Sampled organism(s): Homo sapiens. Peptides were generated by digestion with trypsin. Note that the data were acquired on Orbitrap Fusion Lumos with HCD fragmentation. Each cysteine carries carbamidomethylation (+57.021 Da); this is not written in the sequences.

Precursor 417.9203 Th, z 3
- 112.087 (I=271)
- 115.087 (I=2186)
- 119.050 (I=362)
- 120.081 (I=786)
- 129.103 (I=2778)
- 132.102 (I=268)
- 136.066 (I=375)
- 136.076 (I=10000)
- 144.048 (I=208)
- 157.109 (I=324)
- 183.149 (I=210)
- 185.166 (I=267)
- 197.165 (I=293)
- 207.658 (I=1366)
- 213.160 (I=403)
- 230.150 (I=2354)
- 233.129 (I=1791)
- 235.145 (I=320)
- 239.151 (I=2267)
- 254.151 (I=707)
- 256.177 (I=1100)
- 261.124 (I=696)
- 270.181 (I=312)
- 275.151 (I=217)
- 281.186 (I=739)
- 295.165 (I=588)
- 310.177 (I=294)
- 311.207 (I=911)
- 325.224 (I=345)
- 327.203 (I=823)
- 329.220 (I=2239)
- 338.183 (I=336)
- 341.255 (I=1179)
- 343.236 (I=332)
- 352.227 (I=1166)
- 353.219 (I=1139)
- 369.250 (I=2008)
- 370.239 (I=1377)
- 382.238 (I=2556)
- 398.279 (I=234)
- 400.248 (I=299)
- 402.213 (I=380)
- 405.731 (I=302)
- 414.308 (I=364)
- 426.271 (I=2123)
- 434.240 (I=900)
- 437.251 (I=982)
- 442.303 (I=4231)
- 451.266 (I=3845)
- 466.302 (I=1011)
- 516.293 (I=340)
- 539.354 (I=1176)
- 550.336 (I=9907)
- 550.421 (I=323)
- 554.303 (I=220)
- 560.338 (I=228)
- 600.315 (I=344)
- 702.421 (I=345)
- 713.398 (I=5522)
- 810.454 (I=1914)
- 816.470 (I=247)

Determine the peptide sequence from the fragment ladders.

The neutral mass calculated from the precursor m/z 417.9203 and charge 3+ is 1250.739 Da.

y series | from C-terminus | start H2O + H+ (19.018):
y1 132.102: +113.084 = L/I
y2 295.165: +163.063 = Y
y3 451.266: +156.101 = R
y4 550.336: +99.070 = V
y5 713.398: +163.062 = Y
y6 810.454: +97.056 = P
Gap between the last y ion and the whole peptide (MH+): 441.29 = a gap of unknown composition

In the b series, reading runs from the N-terminus and begins at a proton (1.007):
b2 230.150: +229.143 = tentatively K + T, order unknown
b3 329.220: +99.070 = V
b4 442.303: +113.083 = L/I
b5 539.354: +97.051 = P
b6 702.421: +163.067 = Y

What the steps support is [gap 229.143]VLPYVRYL; they leave the rest open. Read L as L or I.

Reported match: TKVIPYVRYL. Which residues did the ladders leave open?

TK weighs 229.143, for the gap of 229.143.
Its calculated mass is 1250.739 Da, and the precursor gives 1250.739.

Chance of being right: 0.99
Fragment annotation:
| m/z | ion |
|---|---|
| 132.102 | y1+ |
| 295.165 | y2+ |
| 451.266 | y3+ |
| 550.336 | y4+ |
| 713.398 | y5+ |
| 810.454 | y6+ |
| 405.731 | y6++ |
| 230.150 | b2+ |
| 329.220 | b3+ |
| 442.303 | b4+ |
| 539.354 | b5+ |
| 270.181 | b5++ |
| 702.421 | b6+ |
| 434.240 | y3-NH3+ |
| 311.207 | b3-H2O+ |
| 414.308 | a4+ |
| 185.166 | internal-VI-CO |
| 213.160 | internal-VI |
| 233.129 | internal-PY-CO |
| 256.177 | internal-VR |
| 261.124 | internal-PY |
| 341.255 | internal-KVI |
| 516.293 | internal-PYVR |
| 112.087 | immonium R-NH3 |
| 136.076 | immonium Y |